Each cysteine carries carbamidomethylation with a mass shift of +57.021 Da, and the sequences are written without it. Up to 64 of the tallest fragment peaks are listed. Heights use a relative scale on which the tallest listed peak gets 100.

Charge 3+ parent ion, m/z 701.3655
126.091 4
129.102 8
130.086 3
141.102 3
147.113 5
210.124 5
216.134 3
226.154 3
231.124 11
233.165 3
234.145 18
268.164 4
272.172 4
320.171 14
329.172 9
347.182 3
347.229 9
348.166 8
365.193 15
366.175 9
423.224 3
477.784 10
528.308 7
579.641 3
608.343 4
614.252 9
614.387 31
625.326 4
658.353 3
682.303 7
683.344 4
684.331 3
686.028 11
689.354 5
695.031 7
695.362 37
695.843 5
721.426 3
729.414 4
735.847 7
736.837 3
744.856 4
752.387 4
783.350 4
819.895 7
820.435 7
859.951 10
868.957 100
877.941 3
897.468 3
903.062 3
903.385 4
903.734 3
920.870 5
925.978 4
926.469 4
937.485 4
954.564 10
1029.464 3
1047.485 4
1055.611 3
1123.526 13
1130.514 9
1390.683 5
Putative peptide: K[Succinyl]HPPVESGDTPKDPAVISK (probable, 90%)
Modified residues: succinylation on K1; Molecular formula: C92H148N24O32; Bond coverage: 10 of 18; Species: Homo sapiens; Order not fixed by the main ion series: P4-D9, P11-K12, P14-V16
Assigned peaks: 129.10 y1-H2O, 130.09 y1-NH3, 147.11 y1, 216.13 y2-H2O, 226.15 internal PK, 234.15 y2, 268.16 internal PAV, 347.23 y3, 348.17 b2-H2O, 366.18 b2, 423.22 internal PPVE, 477.78 y9++, 528.31 y10++, 579.64 y17+++, 608.34 internal PKDPAV, 614.39 y6, 625.33 y18+++, 695.36 p-H2O+++, 729.41 y7, 735.85 b13-H2O++, 744.86 b13++, 819.90 b15-H2O++, 820.44 y16++, 859.95 y17-H2O++, 868.96 y17++, 937.49 y18++, 954.56 y9, 1029.46 b9-H2O, 1055.61 y10, 1130.51 b10-H2O

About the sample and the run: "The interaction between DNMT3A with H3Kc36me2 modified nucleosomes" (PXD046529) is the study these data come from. Sample: Homo sapiens. Conditions of this sample: material: recombinant DNMT3A1 (1-427) in complex with H3Kc36me2 nucleosomes; treatment: EDC/sulfo-NHS cross-linking; extract: gel bands above DNMT3A1 1-427, tryptic digest. Proteins were proteolysed with trypsin. The peptides were measured on Orbitrap Fusion Lumos.